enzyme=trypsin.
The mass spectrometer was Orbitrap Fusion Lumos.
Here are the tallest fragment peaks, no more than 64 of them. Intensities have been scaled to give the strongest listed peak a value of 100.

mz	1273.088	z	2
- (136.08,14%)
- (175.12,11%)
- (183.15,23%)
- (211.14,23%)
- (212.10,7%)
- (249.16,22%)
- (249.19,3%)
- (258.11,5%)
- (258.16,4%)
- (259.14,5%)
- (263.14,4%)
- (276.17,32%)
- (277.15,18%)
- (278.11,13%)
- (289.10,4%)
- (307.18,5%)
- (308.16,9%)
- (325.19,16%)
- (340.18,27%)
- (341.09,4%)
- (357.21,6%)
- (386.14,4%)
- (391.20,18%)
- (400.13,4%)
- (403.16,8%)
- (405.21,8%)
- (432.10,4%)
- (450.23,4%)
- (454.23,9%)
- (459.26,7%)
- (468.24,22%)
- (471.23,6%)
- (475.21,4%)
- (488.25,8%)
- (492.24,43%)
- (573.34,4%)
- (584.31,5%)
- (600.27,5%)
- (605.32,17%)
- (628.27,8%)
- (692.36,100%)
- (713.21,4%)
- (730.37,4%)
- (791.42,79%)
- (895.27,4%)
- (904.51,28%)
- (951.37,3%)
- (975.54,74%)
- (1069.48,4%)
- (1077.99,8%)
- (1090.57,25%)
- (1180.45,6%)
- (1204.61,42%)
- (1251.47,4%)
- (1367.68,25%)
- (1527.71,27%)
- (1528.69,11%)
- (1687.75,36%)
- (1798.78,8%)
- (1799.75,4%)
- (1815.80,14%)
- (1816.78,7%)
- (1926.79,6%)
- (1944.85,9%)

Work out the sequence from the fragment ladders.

Given a precursor m/z of 1273.088 and a charge of 2+, the neutral mass equals 2544.161 Da.

y ions read from the C-terminal end; the starting point is water plus a proton (19.018):
y1 175.12: +156.10 = R
y2 276.17: +101.05 = T
y3 405.21: +129.04 = E
y4 492.24: +87.03 = S
y5 605.32: +113.08 = L/I
y6 692.36: +87.04 = S
y7 791.42: +99.06 = V
y8 904.51: +113.09 = L/I
y9 975.54: +71.03 = A
y10 1090.57: +115.03 = D
y11 1204.61: +114.04 = N
y12 1367.68: +163.07 = Y
y13 1527.71: +160.03 = C(+57.02)
y14 1687.75: +160.04 = C(+57.02)
y15 1815.80: +128.05 = Q
y16 1944.85: +129.05 = E
What remains between the final y ion and the whole peptide (MH+)? 600.32 = unidentified residues

The b series goes from the N-terminus, and its starting value is a proton (1.007):
b2 277.15: +276.14 = possibly L/I + Y (order not shown)
b3 391.20: +114.05 = N
b4 488.25: +97.05 = P
b6 730.37: +242.12 = possibly E + L/I, or K + N, or N + Q (order not shown)

The complement of y 1944.85 lies 113.08 from b 488.25: L/I

Result: [276.14 Da]NPLEQC[Carbamidomethyl]C[Carbamidomethyl]YNDALVSLSETR, incomplete where a mass is shown. Any L could be I.

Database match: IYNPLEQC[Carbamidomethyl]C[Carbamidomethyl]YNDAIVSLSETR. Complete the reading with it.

- IY: calculated 276.147, observed 276.14
Total: 2544.162 Da calculated, 2544.161 Da from the precursor.

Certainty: 0.99
Marked peaks:
m/z 136.08: imm(Y)
m/z 175.12: y1
m/z 183.15: int PL-CO
m/z 211.14: int PL
m/z 212.10: int NP
m/z 249.16: a2
m/z 258.11: int EQ
m/z 258.16: y2-H2O
m/z 276.17: y2
m/z 277.15: b2
m/z 278.11: int YN
m/z 289.10: int QC[Carbamidomethyl]
m/z 325.19: int NPL
m/z 340.18: int PLE
m/z 391.20: b3
m/z 405.21: y3
m/z 454.23: int NPLE
m/z 468.24: int PLEQ
m/z 471.23: b4-NH3
m/z 475.21: y4-NH3
m/z 488.25: b4
m/z 492.24: y4
m/z 584.31: b5-NH3
m/z 605.32: y5
m/z 628.27: int PLEQC[Carbamidomethyl]
m/z 692.36: y6
m/z 730.37: b6
m/z 791.42: y7
m/z 904.51: y8
m/z 975.54: y9
m/z 1069.48: y18-NH3^2
m/z 1077.99: y18^2
m/z 1090.57: y10
m/z 1204.61: y11
m/z 1367.68: y12
m/z 1527.71: y13
m/z 1687.75: y14
m/z 1798.78: y15-NH3
m/z 1815.80: y15
m/z 1944.85: y16